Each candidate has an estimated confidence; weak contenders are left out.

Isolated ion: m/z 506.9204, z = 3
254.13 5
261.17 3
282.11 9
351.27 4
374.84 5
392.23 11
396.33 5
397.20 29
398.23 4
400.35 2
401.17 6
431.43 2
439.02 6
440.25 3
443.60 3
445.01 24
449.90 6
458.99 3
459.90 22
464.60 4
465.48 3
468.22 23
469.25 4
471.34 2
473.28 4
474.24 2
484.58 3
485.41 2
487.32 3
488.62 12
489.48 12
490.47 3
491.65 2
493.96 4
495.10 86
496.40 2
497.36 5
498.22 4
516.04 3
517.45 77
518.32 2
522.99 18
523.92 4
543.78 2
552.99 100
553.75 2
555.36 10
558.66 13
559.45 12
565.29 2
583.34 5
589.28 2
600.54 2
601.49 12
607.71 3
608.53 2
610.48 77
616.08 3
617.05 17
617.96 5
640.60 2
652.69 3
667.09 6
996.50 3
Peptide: EGLDADGLDKLMNK
Reliability: near certain
Not ruled out: n/a
Backbone bonds with an ion: 8 of 13
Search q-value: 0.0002
Neutral mass: 1517.739 Da
Identified fragments: y2 261.17; b3-H2O or y7-H2O(3+) 282.11; y3 392.23; b4-H2O 397.20; b4-H2O iso1 398.23; y7(2+) 431.43; y12(3+) 445.01; y8(2+) 459.90; b5-H2O 468.22; b5-H2O iso1 469.25; y9(2+) 517.45; y10(2+) 552.99; b11-H2O(2+) 555.36; y11-H2O(2+) or b6 601.49; y11(2+) 610.48; y12(2+) 667.09

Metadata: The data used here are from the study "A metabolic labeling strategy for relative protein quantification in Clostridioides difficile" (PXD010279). Biological source: Clostridioides difficile 630. Sample details: strain: 630Δerm; material: cells; extract: cytosolic protein fraction; medium: brain heart infusion (BHI) complex medium; time: late exponential phase; internal standard: 15N-labelled cells grown on 15N-CDCM. The peptides result from digestion with trypsin. Measured on LTQ Orbitrap Velos (CID). The fragment scans are low resolution (about ±0.5 m/z).